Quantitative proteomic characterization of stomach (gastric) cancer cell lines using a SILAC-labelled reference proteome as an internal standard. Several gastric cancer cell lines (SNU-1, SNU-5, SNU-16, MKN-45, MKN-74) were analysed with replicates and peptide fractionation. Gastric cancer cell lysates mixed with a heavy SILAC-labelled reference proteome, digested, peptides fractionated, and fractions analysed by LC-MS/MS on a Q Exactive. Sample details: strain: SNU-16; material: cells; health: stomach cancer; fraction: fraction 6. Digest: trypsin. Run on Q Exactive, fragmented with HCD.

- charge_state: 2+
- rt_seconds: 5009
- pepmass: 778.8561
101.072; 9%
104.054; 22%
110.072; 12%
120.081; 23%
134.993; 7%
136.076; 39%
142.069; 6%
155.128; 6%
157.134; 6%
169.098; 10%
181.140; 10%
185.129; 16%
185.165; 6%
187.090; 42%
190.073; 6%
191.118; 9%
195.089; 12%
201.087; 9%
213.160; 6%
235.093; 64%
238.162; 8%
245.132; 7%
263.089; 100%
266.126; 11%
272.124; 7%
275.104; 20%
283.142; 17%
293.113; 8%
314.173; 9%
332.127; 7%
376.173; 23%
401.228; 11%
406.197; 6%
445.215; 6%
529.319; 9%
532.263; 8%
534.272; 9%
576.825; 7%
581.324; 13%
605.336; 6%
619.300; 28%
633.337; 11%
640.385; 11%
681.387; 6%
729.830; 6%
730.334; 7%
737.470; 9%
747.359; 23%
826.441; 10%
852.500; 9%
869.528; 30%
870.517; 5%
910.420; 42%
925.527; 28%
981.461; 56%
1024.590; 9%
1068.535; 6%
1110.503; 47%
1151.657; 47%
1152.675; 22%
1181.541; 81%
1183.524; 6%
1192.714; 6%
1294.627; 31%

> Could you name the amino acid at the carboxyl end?
Arginine, written R.

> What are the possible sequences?
MMIAEAYQSMYGR(+6) - 99%

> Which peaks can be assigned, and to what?
b2	263.089
y10	1181.541
a2	235.093
y8	981.461
y9	1110.503
y7	910.420
imm(Y)	136.076
y11	1294.627
y5	619.300
b3	376.173
y6	747.359
imm(M)	104.054
internal-IA	185.129
y3	401.228
y1	181.140
internal-AE	201.087
imm(Q)	101.072
internal-IAE	314.173
y4	532.263
y2	238.162
y6-NH3	730.334
internal-MI	245.132
internal-AEA	272.124
internal-IA-CO	157.134
internal-MIAE	445.215

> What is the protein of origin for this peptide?
Annexin A10 (ANXA10, Q9UJ72), residues 53 to 65.

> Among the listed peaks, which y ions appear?
y1, y2, y3, y4, y5, y6, y7, y8, y9, y10 and y11.